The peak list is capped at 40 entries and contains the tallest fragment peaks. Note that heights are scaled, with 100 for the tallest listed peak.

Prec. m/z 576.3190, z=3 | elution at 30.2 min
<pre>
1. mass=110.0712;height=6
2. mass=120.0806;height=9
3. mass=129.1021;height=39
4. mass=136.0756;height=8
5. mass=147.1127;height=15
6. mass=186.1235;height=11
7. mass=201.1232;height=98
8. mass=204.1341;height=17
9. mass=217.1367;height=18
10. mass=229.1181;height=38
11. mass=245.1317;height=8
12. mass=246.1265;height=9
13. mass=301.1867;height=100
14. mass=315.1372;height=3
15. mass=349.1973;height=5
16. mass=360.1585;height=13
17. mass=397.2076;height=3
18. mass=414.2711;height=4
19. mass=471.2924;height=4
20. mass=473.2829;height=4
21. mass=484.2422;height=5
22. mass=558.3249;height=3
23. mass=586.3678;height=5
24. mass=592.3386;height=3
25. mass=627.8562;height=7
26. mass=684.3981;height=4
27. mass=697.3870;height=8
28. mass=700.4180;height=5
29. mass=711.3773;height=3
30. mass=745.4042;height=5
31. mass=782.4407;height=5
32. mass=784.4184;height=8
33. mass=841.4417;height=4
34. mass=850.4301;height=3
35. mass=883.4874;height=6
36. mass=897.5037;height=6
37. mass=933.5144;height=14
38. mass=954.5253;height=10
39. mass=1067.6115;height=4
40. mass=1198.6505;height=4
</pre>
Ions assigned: 147.1127 y1 | 204.1341 y2 | 301.1867 y3 | 414.2711 y4 | 697.3870 y7 | 349.1973 y7++ | 784.4184 y8 | 897.5037 y9 | 592.3386 y12++ | 627.8562 y13++ | 684.3981 y14++ | 229.1181 b2 | 360.1585 b3 | 129.1021 y1-H2O | 186.1235 y2-H2O | 201.1232 a2 | 217.1367 int. IM-CO | 245.1317 int. IM | 397.2076 int. PDAI
Peptide: DIMLATGKLSPDAIPGK
Match probability: 0.99
Modified residues: none
Formula: C76H131N19O24S
Bond coverage: 11 of 16
Neutral mass: 1725.935 Da

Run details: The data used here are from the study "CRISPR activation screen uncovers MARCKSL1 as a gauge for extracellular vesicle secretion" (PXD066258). The sample was prepared from Homo sapiens. Proteolysis: trypsin. Fragmentation was done with HCD.